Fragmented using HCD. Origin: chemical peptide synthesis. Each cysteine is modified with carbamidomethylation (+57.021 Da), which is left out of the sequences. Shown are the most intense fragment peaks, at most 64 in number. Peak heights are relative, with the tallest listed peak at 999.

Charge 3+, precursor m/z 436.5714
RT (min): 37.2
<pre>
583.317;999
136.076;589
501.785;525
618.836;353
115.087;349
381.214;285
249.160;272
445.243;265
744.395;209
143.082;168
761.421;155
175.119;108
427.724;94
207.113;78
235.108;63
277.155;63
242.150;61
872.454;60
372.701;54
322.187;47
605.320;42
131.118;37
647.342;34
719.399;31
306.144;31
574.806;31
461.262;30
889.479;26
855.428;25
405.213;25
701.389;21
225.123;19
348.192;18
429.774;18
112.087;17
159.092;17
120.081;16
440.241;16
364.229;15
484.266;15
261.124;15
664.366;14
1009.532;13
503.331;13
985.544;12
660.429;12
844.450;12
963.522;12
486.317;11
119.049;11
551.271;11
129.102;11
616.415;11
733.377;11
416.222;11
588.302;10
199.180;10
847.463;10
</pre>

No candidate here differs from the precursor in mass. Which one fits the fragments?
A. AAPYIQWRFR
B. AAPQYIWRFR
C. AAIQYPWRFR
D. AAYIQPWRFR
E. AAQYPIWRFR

The answer is D.

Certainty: confident, 99%
Explained peaks:
  175.119 y1
  322.187 y2
  664.366 y4
  761.421 y5
  381.214 y5++
  889.479 y6
  445.243 y6++
  501.785 y7++
  583.317 y8++
  618.836 y9++
  143.082 b2
  306.144 b3
  461.262 y3-NH3
  647.342 y4-NH3
  744.395 y5-NH3
  372.701 y5-NH3++
  872.454 y6-NH3
  985.544 y7-NH3
  574.806 y8-NH3++
  115.087 a2
  207.113 int. AY-CO
  235.108 int. AY
  242.150 int. IQ
  249.160 int. YI-CO
  277.155 int. YI
  348.192 int. AYI
  405.213 int. YIQ
  440.241 int. PWR
  112.087 Imm-R-NH3
  120.081 Imm-F
  136.076 Imm-Y
  159.092 Imm-W